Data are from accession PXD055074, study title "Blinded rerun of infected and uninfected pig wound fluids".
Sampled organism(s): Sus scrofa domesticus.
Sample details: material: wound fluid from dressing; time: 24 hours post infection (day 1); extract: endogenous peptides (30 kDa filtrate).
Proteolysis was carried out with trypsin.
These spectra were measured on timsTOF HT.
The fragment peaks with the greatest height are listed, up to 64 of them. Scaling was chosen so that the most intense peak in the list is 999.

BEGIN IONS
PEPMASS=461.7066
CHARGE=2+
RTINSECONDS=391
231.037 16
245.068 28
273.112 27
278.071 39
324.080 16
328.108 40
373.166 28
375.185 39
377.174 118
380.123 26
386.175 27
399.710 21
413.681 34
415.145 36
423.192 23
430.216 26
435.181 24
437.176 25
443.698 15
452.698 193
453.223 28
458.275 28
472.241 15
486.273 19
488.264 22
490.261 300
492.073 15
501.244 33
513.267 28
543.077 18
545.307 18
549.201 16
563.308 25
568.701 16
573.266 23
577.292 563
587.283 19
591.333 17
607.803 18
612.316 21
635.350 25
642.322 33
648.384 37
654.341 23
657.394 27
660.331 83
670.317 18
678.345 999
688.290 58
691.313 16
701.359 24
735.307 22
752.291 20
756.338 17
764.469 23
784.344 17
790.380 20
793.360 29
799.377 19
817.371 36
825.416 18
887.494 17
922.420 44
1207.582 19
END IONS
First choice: DETSLSRD
Posterior probability: 99%
Also possible: -
PTMs: none
Theoretical neutral mass: 921.4040 Da
Precursor mass error: -5.7 ppm
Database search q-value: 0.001
Specificity: one end was not made by the enzyme
Peak labels: y(3) = 377.174, y(4) = 490.261, y(5) = 577.292, y(6) = 678.345, y(6)-H2O = 660.331, b(3)-H2O = 328.108, b(4)-H2O = 415.145, precursor-H2O^2 = 452.698